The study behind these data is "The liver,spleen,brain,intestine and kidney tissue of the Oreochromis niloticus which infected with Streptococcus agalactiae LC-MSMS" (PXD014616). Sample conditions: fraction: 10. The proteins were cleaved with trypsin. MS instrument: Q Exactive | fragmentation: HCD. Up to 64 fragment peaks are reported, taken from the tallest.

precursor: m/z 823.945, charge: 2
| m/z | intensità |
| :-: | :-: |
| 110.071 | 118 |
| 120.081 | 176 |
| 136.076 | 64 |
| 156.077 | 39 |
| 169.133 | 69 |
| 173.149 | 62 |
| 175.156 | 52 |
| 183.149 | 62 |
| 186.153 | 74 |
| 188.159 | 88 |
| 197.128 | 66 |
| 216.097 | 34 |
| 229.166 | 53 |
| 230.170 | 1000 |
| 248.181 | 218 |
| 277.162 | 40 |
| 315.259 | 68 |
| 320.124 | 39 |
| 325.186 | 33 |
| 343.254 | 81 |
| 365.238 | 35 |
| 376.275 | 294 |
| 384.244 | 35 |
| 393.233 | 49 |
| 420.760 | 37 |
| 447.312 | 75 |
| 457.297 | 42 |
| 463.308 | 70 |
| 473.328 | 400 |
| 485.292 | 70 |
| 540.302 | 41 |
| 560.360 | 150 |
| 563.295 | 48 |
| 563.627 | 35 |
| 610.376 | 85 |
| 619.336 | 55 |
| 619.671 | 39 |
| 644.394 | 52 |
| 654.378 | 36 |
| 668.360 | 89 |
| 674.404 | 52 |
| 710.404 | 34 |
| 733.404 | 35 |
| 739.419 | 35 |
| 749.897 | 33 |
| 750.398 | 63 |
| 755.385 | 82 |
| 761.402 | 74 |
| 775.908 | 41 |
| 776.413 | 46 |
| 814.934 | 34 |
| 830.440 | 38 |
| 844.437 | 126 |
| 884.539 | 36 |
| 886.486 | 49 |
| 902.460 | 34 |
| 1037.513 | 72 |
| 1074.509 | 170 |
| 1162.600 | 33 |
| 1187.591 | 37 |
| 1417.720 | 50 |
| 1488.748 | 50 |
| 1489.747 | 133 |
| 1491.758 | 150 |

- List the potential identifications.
  (+229.16)-PGTFEFEYAK(+229.16) (confidence 0.99)

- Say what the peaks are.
  376.275,y1
447.312,y2
610.376,y3
739.419,y4
886.486,y5
1162.600,y7
384.244,b2
485.292,b3
761.402,b5
1037.513,b7
457.297,a3
733.404,a5
814.934,precursor-H2O++
120.081,imm(F)
136.076,imm(Y)
230.170,cleaved tag

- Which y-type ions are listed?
  y1, y2, y3, y4, y5 and y7.

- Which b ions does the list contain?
  b2, b3, b5 and b7.

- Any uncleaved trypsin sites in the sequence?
  No, none.

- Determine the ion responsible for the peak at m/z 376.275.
  It is y1 at m/z 376.275: the last residue (K), charge 1+.